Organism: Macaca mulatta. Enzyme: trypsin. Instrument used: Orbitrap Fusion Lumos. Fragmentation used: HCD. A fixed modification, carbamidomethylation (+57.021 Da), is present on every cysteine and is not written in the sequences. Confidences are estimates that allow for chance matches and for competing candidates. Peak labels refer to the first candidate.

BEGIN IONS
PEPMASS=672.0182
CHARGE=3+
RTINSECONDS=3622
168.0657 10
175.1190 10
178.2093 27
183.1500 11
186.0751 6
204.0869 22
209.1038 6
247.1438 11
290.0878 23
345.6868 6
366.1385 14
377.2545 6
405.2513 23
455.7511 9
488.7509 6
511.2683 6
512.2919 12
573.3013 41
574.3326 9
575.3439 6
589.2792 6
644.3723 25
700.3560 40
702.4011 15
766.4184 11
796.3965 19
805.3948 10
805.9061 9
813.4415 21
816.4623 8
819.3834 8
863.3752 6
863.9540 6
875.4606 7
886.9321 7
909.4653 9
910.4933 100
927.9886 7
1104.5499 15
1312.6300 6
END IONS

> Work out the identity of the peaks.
{"y1": 175.1190, "a3": 377.2545, "b3": 405.2513, "y8++": 455.7511, "b8++": 488.7509, "y9-NH3++": 511.2683, "y4": 512.2919, "y6": 700.3560, "y14-H2O++": 796.3965, "y14++": 805.3948, "y7": 813.4415, "b7": 816.4623, "y15++": 886.9321, "y8": 910.4933, "b9": 1104.5499, "y11": 1312.6300}

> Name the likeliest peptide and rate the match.
KIYPTVNCQPLGMSHLR
Chance of being right: 99%
Also possible: n/a

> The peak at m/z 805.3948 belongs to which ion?
m/z 805.3948: y14++, the last 14 residues (PTVNCQPLGMSHLR), charge 2+.

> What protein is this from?
Kininogen 1 (KNG1, F6SG43), residues 363 to 379.

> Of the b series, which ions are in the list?
b3, b7, b8 and b9.

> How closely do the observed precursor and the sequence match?
The error is +2.0 ppm relative to the theoretical m/z of 672.0169.